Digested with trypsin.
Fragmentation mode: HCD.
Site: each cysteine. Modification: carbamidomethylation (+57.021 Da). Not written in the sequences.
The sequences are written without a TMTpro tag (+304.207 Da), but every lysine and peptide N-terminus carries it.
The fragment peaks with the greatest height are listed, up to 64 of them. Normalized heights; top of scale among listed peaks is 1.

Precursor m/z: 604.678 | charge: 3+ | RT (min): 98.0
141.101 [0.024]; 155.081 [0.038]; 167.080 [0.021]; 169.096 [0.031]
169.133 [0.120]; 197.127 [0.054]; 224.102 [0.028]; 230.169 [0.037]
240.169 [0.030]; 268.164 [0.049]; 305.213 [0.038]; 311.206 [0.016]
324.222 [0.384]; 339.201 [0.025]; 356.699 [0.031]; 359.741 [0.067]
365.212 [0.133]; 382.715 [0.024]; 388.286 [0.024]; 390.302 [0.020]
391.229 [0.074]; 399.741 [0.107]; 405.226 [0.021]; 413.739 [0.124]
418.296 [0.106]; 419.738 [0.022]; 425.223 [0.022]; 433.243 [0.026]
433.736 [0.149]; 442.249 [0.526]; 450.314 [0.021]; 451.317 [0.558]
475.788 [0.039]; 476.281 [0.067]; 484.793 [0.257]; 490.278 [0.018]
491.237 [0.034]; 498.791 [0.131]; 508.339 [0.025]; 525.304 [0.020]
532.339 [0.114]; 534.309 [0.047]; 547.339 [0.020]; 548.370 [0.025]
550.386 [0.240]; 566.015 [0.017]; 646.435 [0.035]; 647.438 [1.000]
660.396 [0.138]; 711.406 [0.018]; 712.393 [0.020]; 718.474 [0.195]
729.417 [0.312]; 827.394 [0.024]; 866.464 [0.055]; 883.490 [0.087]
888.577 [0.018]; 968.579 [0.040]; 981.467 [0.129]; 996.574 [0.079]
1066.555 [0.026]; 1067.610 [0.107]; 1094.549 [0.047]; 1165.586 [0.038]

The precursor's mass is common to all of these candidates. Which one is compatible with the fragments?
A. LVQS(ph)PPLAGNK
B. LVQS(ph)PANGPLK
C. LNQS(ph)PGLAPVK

Candidate C. Ion types: b and y; matched: 2 for A, 5 for B and 14 for C.

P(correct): 0.99
Identified fragments:
m/z 141.101: internal-AP-CO
m/z 155.081: internal-PG
m/z 169.096: internal-AP
m/z 169.133: internal-PV-CO
m/z 197.127: internal-PV
m/z 268.164: internal-PGL
m/z 305.213: cleaved tag
m/z 324.222: y3^2+
m/z 339.201: internal-PGLA
m/z 359.741: y4^2+
m/z 390.302: a1
m/z 418.296: b1
m/z 451.317: y1
m/z 532.339: b2
m/z 550.386: y2
m/z 647.438: y3
m/z 660.396: b3
m/z 718.474: y4
m/z 729.417: b4-H3PO4
m/z 827.394: b4
m/z 883.490: b6-H3PO4
m/z 888.577: y6
m/z 981.467: b6
m/z 996.574: b7-H3PO4
m/z 1066.555: a7
m/z 1067.610: b8-H3PO4
m/z 1094.549: b7
m/z 1165.586: b8